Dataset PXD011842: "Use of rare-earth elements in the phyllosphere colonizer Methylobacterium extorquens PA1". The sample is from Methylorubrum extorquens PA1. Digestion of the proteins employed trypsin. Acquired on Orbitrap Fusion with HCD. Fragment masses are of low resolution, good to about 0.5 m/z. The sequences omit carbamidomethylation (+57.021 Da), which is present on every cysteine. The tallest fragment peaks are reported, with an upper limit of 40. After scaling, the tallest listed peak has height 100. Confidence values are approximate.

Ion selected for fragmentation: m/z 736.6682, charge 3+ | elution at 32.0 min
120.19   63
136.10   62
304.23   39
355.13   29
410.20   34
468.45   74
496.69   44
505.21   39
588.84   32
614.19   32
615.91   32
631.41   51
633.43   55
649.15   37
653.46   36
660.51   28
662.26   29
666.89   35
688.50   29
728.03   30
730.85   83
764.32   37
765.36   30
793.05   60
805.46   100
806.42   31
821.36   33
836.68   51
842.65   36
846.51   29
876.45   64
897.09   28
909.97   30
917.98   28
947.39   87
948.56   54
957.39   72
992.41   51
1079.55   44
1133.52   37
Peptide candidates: {"FFDDHKTNGAQAAGDQGLCR": "99%"}
Molecular formula: C92H138N30O32S
Calculated mass: 2206.9814 Da
Mass error: +0.6 ppm
Explained intensity: 44%
Bonds covered: 10 of 19
Protein match: Uncharacterized protein (BK022_23385, A0A1S1P0S4)
Peak identities: 505.21 is y_4; 633.43 is y_5; 805.46 is y_7; 876.45 is y_8; 947.39 is y_9; 842.65 is y_16 2+; 957.39 is y_18 2+; 410.20 is b_3; 662.26 is b_5; 1133.52 is b_10; 631.41 is b_11 2+; 666.89 is b_12 2+; 120.19 is imm F; 806.42 is y_7 iso1; 948.56 is y_9 iso1